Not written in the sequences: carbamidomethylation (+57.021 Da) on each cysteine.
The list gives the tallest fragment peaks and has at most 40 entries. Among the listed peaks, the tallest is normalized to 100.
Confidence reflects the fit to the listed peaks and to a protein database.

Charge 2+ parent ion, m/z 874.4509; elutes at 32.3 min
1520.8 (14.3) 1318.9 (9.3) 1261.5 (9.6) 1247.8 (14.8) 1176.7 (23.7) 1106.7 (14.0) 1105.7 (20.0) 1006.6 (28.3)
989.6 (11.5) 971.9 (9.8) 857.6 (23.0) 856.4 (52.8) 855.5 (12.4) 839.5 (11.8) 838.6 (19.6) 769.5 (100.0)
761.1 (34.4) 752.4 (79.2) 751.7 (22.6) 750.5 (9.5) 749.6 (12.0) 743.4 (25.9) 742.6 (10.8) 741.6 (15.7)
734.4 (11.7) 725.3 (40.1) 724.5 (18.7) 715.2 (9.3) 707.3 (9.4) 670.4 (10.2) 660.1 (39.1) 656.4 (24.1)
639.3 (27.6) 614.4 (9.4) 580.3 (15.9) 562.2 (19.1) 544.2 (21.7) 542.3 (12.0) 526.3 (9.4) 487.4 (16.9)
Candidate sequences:
* VQSDAAAVQEFDRLAK, 99%
Molecular formula: C75H122N22O26 | Monoisotopic mass: 1746.8901 Da | Cleavages seen: 8 of 15 | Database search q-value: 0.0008 | Protein match: Small ribosomal subunit protein bS6 (rpsF, P21468) | Neutral mass: 1746.887 Da
Peak labels: y4 487.4; y6 749.6; y8 1006.6; y9 1105.7; y10 1176.7; y11 1247.8; y12 1318.9; y12²⁺ 660.1; y14 1520.8; y14²⁺ 761.1; y8-NH3 989.6; b8-H2O 724.5; b8-NH3 725.3; y9 iso1 1106.7

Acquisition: Source organism: Bacillus subtilis subsp. subtilis str. 168. Digest: trypsin. Fragmentation type: CID. Low-resolution MS/MS; allow 0.5 m/z on fragment masses.